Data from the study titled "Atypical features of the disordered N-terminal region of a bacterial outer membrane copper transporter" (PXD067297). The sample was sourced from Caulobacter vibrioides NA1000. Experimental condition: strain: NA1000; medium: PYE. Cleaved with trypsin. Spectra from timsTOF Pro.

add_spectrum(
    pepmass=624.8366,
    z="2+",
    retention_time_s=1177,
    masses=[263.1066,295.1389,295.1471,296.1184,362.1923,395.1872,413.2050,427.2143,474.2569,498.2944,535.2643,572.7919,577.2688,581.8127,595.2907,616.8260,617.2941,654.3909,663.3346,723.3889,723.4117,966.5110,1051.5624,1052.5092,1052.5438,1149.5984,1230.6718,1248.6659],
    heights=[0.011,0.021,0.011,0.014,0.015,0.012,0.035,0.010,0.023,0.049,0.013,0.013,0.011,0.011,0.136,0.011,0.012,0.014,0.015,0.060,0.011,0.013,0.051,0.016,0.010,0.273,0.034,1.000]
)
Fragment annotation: 295.1471 (y2-NH3), 362.1923 (y6^2), 395.1872 (b4-H2O), 413.2050 (b4), 427.2143 (internal PSEI), 474.2569 (y8-H2O^2), 595.2907 (y5), 654.3909 (b6), 723.3889 (y6), 1052.5438 (y9), 1149.5984 (y10), 1248.6659 (p)
Best match: VPSEIKPGEHR (prob. 0.99)
Calculated monoisotopic mass: 1247.6622 Da
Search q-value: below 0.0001
Protein: Alanine dehydrogenase (CCNA_03689, A0A0H3CC84)
Protein positions: 5-15
Neutral mass: 1247.659 Da
Cleavage: one end was not made by the enzyme